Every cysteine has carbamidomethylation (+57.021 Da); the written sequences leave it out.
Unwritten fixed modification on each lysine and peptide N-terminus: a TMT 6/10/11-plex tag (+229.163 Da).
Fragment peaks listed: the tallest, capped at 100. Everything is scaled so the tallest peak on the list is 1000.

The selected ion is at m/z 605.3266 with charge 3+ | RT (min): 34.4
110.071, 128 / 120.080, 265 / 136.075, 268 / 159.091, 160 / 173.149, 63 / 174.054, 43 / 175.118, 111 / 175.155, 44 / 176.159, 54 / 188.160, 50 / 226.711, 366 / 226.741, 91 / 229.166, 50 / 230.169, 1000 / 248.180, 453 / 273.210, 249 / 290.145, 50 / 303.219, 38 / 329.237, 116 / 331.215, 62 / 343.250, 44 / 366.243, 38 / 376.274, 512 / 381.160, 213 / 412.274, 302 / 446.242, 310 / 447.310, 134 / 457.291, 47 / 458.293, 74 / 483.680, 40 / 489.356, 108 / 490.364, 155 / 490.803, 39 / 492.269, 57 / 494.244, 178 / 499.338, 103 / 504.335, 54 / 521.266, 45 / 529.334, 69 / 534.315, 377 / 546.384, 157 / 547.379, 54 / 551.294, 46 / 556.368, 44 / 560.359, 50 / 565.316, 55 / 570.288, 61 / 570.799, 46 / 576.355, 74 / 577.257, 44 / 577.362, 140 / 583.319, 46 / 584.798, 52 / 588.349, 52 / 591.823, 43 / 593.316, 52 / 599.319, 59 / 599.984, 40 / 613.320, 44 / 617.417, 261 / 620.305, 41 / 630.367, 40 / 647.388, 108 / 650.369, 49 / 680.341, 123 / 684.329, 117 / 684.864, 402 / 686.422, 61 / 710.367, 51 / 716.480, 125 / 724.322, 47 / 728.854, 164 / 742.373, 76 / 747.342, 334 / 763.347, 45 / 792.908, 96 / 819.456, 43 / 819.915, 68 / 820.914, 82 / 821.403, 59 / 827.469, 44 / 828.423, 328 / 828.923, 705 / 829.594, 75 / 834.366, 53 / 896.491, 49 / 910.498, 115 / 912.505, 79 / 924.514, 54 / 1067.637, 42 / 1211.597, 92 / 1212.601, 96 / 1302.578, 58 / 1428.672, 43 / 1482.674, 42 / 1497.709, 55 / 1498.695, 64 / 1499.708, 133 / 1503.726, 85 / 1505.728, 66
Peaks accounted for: none
Peptide matches: unidentified
Observed mass: 1812.958 Da

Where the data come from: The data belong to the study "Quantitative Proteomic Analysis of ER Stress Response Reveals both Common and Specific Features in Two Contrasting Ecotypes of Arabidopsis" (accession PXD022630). The analysed material came from Arabidopsis thaliana. Sample conditions: material: whole seedlings. Proteins were digested with trypsin. Data were collected with HCD fragmentation on Q Exactive.